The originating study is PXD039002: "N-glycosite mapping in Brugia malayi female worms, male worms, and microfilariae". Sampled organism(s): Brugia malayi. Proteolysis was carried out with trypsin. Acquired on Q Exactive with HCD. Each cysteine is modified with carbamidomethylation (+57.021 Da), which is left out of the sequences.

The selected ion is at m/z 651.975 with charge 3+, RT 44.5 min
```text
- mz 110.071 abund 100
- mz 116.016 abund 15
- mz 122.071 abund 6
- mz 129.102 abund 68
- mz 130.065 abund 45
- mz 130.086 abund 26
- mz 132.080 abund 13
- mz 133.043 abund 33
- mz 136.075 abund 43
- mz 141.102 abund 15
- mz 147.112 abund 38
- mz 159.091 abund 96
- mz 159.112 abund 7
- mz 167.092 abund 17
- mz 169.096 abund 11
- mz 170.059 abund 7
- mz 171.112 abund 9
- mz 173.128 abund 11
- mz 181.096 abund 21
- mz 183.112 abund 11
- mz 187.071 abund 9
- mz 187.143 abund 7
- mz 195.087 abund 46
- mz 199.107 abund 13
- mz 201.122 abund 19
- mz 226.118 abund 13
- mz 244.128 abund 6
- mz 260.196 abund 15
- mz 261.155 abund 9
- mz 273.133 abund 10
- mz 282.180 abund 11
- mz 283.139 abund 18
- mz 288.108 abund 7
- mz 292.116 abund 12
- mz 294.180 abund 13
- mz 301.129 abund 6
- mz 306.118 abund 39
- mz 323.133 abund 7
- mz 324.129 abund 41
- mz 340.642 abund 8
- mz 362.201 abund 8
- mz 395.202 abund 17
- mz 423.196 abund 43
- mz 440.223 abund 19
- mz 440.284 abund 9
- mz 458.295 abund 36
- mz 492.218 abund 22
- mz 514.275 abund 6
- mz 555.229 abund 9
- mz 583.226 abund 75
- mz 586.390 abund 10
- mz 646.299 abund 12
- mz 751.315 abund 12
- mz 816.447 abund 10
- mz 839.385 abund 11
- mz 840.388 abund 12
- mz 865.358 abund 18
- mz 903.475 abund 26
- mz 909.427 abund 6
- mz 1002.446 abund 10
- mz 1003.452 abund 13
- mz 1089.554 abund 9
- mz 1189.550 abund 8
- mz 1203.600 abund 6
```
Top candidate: HGEVCPANWSDDKPTIK
Reliability: confident, 99%
Modifications: only the fixed ones; Monoisotopic mass: 1952.9051 Da; Cleavages seen: 13 of 16; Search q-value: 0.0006; Observed mass: 1952.903 Da; Order not fixed by the main ion series: H1-G2, P14-T15
Fragment assignments: {"immonium H": 110.071, "y1-18": 129.102, "y1-17": 130.086, "immonium C(cam)": 133.043, "internal-PA-28": 141.102, "y1": 147.112, "immonium W": 159.091, "a2": 167.092, "internal-PA": 169.096, "internal-PT-28": 171.112, "internal-PT-18": 181.096, "internal-GE": 187.071, "b2": 195.087, "internal-PT": 199.107, "internal-DK": 244.128, "y2": 260.196, "internal-NW-28": 273.133, "internal-PAN": 283.139, "b5^2": 292.116, "internal-NW": 301.129, "b3-18": 306.118, "b3": 324.129, "b6^2": 340.642, "a4": 395.202, "b4": 423.196, "y4-18": 440.284, "y4": 458.295, "a5": 555.229, "b5": 583.226, "y5": 586.390, "prec-17^3": 646.299, "b7": 751.315, "y7": 816.447, "b8": 865.358, "y8": 903.475, "y9": 1089.554, "y10": 1203.600}